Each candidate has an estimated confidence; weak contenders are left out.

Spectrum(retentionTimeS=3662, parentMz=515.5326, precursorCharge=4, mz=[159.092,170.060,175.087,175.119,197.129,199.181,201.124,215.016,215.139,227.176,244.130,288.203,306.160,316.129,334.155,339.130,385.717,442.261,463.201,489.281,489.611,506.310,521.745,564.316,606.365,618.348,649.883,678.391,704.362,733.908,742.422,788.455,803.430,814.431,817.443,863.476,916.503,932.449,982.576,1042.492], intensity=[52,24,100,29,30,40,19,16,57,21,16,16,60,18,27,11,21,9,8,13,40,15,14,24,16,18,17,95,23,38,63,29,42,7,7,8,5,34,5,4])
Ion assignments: 175.119 [y_1], 385.717 [y_6^2+], 442.261 [y_7^2+], 506.310 [y_8^2+], 606.365 [y_10^2+], 649.883 [y_11^2+], 678.391 [y_12^2+], 742.422 [y_13^2+], 334.155 [b_2], 463.201 [b_3], 733.908 [y_13-NH3^2+], 306.160 [a_2], 201.124 [int(SL)], 316.129 [int(WE)], 159.092 [Imm-W]
Candidate sequences: {"FWEIQGSSLKIPNVERR": "99%"}
Mods: none
Elemental formula: C93H147N27O26
Precursor error: +0.1 ppm
Matched intensity: 45%
Bond coverage: 10 of 16
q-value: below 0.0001
Protein's organism: Mus musculus
Stretches of unproven order: F1-W2, S8-L9, P12-R16

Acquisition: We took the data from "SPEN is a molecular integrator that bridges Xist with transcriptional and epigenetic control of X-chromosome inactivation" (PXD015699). Organism of origin: Mus musculus. Experimental condition: material: nuclear extract; extract: GFP-trap immunoprecipitate. The proteins underwent trypsin digestion. Recorded with HCD fragmentation (instrument: Q Exactive HF-X).